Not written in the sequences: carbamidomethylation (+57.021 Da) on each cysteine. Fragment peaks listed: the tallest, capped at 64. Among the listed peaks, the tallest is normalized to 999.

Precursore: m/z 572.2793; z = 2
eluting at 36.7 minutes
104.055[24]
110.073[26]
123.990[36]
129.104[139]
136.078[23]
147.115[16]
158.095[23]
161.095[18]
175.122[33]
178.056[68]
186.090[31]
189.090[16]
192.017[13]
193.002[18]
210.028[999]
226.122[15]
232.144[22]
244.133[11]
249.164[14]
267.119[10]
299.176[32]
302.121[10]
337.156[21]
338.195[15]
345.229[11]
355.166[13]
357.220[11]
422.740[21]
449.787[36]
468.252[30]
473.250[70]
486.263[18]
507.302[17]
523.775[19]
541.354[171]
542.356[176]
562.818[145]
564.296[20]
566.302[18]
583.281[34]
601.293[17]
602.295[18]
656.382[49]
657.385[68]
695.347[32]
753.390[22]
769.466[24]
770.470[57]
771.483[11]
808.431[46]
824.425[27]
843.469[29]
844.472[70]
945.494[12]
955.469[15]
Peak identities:
147.115 → y_1 +K
753.390 → y_6
824.425 → y_7 +A
955.469 → y_8 +M
189.090 → b_2 +TS
129.104 → y_1-H2O
357.220 → y_3-H2O
486.263 → y_4-NH3
302.121 → b_3-H2O
161.095 → a_2
104.055 → M immonium
136.078 → Y immonium
Sequence: TSMASYQDLK
Match confidence: 85%
PTMs: none
Calculated monoisotopic mass: 1142.5278 Da
Intensity explained: 12%
Species: Brochothrix thermosphacta
Neutral mass: 1142.544 Da
Peptide ends: one end was not made by the enzyme
Order not fixed by the main ion series: T1-S2, S5-L9

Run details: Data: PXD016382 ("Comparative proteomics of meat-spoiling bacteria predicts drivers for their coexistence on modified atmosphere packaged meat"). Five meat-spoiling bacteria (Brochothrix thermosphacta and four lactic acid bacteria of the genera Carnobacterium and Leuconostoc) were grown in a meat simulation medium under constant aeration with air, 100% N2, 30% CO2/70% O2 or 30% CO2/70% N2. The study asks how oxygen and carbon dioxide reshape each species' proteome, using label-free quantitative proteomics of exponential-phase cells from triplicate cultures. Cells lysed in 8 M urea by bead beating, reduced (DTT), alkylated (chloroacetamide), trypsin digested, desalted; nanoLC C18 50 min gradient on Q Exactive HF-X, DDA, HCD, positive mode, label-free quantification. The sample: material: bacterial cells; medium: meat simulation medium; time: exponential growth phase. Digestion was done with trypsin. MS instrument: Q Exactive HF-X | fragmentation: HCD.